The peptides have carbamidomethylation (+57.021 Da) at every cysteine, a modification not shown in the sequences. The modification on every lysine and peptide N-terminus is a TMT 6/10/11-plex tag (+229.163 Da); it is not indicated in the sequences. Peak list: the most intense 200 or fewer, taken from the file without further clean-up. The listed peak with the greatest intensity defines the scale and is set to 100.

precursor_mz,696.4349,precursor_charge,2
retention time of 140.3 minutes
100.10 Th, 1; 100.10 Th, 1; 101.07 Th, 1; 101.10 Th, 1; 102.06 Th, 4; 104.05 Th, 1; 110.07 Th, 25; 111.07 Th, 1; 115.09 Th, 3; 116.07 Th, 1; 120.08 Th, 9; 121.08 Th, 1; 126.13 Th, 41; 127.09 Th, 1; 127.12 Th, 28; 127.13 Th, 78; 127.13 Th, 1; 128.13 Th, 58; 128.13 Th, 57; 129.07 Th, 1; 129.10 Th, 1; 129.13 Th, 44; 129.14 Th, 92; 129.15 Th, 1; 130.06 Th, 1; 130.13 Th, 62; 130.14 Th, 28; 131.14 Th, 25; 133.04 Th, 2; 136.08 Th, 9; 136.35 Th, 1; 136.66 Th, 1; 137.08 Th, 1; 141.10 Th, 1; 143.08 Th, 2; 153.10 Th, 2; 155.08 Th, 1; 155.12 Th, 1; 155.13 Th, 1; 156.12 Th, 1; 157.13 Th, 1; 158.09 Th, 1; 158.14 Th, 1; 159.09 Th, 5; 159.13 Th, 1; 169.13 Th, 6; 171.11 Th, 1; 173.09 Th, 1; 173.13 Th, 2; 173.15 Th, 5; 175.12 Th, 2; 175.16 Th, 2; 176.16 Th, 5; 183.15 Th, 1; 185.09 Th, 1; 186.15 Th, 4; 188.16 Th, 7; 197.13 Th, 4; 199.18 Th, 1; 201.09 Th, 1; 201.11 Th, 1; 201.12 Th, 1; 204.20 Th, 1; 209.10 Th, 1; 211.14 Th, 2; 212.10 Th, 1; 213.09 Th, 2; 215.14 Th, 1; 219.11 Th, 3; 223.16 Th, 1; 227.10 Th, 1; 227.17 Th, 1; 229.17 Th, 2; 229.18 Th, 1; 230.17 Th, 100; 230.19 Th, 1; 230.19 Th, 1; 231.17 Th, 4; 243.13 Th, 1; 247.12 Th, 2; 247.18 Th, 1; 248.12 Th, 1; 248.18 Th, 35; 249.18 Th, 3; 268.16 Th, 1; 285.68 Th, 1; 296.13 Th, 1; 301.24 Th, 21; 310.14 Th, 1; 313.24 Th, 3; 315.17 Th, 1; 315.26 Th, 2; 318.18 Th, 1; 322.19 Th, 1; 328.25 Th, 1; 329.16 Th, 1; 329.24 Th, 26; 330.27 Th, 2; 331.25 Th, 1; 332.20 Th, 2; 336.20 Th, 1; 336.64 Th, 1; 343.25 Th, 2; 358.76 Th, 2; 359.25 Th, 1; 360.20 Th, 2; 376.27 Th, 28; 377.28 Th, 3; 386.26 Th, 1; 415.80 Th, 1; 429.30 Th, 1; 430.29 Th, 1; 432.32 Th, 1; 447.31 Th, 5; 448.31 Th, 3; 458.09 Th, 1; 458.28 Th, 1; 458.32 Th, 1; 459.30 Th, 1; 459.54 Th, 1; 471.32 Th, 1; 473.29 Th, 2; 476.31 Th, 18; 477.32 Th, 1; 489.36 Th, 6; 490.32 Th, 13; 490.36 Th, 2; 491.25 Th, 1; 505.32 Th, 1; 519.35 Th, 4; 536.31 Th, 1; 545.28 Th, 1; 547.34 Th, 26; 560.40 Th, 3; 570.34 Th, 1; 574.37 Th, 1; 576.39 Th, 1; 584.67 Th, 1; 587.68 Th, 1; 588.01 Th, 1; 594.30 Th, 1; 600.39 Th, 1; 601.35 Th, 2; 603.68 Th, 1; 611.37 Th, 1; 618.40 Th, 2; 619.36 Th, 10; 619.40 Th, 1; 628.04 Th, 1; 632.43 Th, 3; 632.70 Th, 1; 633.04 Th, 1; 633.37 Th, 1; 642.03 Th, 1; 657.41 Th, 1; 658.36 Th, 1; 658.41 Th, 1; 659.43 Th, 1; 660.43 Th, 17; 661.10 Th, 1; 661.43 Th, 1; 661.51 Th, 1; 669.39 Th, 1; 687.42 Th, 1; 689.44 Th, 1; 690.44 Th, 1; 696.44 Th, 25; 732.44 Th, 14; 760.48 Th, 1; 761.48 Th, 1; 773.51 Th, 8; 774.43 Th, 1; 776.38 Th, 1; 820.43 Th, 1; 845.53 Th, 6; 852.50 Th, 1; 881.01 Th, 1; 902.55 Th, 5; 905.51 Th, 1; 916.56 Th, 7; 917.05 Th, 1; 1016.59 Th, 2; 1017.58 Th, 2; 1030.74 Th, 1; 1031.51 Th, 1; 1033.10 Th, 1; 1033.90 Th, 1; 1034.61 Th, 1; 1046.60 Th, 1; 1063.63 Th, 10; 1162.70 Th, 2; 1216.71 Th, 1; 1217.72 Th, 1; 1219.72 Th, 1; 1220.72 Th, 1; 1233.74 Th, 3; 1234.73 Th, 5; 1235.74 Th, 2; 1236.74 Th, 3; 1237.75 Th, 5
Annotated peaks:
230.17	intact tag
129.14	tag reporter
127.13	tag reporter
130.13	tag reporter
128.13	tag reporter
128.13	tag reporter
129.13	tag reporter
126.13	tag reporter
130.14	tag reporter
127.12	tag reporter
376.27	y1
329.24	b1
547.34	b3
131.14	tag reporter
696.44	precursor^2
301.24	a1
476.31	b2
660.43	b4
732.44	y4
490.32	y2
619.36	y3
1063.63	y7
120.08	F immonium
773.51	b5
916.56	y6
845.53	y5
902.55	b6
231.17	intact tag iso1
519.35	a3
102.06	E immonium
632.43	a4
377.28	y1 iso1
219.11	int. FA
473.29	y2-NH3
332.20	int. FAI
601.35	y3-H2O
1016.59	b7
127.13	tag reporter
243.13	int. LE
129.15	tag reporter
215.14	int. LE-CO
359.25	y1-NH3
199.18	int. IL-CO
121.08	F immonium iso1
227.17	int. IL
687.42	precursor-H2O^2
1046.60	y7-NH3
661.43	b4 iso1
Possible sequences:
* VFAILENK, 99%
Elemental formula: C60[13C]8H112N12[15N]2O16; Monoisotopic mass: 1390.8590 Da; Error: -2.7 ppm; Explained intensity: 76%; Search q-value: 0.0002; Neutral mass: 1390.855 Da; Stretches of unproven order: none

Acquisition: This one is from Mus musculus. Primary mouse lung fibroblasts were adapted for two weeks to different temperatures and medium osmolarities to study proteome and phosphoproteome adaptation to changes in water potential. Ten samples (five conditions in duplicate) were TMT-labelled, pooled and fractionated. The sample: material: primary lung fibroblasts; tmt channels: control, hypoosmotic, hyperosmotic, low temperature, high temperature (duplicates) mixed in one run. Protease used: trypsin. Setup: Q Exactive, HCD.